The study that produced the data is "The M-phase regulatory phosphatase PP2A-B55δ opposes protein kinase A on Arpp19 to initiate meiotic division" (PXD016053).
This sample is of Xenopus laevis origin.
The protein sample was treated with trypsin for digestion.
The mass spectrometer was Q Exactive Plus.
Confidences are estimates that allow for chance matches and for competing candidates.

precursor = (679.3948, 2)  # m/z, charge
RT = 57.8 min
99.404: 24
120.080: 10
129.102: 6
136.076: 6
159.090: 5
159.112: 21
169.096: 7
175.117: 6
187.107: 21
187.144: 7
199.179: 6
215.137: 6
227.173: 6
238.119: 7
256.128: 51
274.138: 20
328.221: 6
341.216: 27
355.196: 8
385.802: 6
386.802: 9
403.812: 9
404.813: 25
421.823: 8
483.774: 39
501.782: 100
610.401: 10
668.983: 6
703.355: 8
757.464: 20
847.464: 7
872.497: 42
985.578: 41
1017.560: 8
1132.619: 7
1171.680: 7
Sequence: VSSVLDFLRPPK
Posterior probability: 99%
Calculated mass: 1356.7765 Da
Precursor mass error: -1.1 ppm
Explained intensity: 49%
Cleavages seen: 7 of 11
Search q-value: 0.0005
Measured neutral mass: 1356.775 Da
Order not shown by the fragments: V1-S2, L8-R9, P10-K12
Fragment assignments: 120.08 -> Imm-F; 129.10 -> y1-H2O; 159.11 -> a2; 169.10 -> b2-H2O; 187.11 -> b2; 256.13 -> b3-H2O; 274.14 -> b3; 341.22 -> y3; 355.20 -> b4-H2O; 610.40 -> y5; 757.46 -> y6; 872.50 -> y7; 985.58 -> y8; 1017.56 -> b9; 1171.68 -> y10